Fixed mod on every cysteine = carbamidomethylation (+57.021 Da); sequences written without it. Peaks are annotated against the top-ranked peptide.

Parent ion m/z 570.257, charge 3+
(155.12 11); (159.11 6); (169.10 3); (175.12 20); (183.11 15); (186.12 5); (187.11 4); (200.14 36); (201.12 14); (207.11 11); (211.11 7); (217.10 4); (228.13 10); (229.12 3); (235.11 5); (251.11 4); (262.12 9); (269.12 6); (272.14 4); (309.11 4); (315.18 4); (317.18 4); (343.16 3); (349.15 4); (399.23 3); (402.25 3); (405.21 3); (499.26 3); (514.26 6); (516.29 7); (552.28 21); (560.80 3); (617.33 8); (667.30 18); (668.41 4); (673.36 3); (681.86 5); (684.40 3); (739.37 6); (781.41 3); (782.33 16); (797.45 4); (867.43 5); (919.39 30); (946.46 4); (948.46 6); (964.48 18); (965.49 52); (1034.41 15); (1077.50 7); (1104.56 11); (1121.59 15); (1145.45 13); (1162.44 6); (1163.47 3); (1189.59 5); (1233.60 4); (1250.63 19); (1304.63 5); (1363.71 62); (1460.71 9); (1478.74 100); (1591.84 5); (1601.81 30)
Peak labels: 175.12 y1 +R | 405.21 y3 +TE | 552.28 y4 +F | 667.30 y5 +D | 782.33 y6 +D | 919.39 y7 +H | 1034.41 y8 +D | 187.11 b2 +VS | 1145.45 y9-NH3 | 169.10 b2-H2O | 159.11 a2
Proposed peptides: {"VSFNVQDHDDFTER": "99%"}
Modifications: none; Formula: C73H105N21O27; Calculated monoisotopic mass: 1707.7489 Da; Intensity explained: 20%; Neutral mass: 1707.749 Da; Order not fixed by the main ion series: V1-S2, F3-Q6, T12-E13

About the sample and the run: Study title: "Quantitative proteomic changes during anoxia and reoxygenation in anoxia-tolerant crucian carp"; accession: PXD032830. Tissue lysis, acetone precipitation, reduction and alkylation, trypsin digestion, ZipTip C18 cleanup; nano-LC on a 50 cm PepMap C18 column with a Q Exactive, data-dependent top-10 HCD, label-free quantification. Conditions of this sample: organism: Carassius carassius. Digestion was done with trypsin. Which instrument? Q Exactive.